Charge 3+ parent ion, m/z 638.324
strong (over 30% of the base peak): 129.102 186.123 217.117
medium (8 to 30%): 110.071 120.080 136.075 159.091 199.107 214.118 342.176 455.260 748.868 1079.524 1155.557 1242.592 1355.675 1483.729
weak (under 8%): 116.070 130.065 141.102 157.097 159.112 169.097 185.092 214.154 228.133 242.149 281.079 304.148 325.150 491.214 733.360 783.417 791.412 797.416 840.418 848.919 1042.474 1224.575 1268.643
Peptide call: NVQLYKMRNGYELSPT
Assignment confidence: 90%
Elemental formula: C84H133N23O26S; Intensity explained: 58%; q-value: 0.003; Source protein: Proteasome subunit beta type-2 (PSMB2, P49721); Position in protein: 63-78; Species: Homo sapiens; Precursor neutral mass: 1911.950 Da; Residues the ladder does not order: N1-V2, Y5-E12, P15-T16
Assignments:
136.075  immonium Y
157.097  int SP-28
185.092  int SP
186.123  a2
199.107  y2-18
214.118  b2
214.154  int QL-28
217.117  y2
228.133  int VQ
242.149  int QL
304.148  y3
325.150  b3-17
342.176  b3
455.260  b4
748.868  b12^2
840.418  b14-17^2
848.919  b14^2

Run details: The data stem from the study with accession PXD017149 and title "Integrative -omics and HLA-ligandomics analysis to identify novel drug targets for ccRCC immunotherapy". Sample: Homo sapiens. Experimental condition: material: tumor tissue; clinical group: clear cell renal cell carcinoma; extract: HLA class II peptides (Tü39 and L243 immunoprecipitation). Protease treatment was omitted before the peptides were measured. Data were collected with HCD fragmentation on LTQ Orbitrap.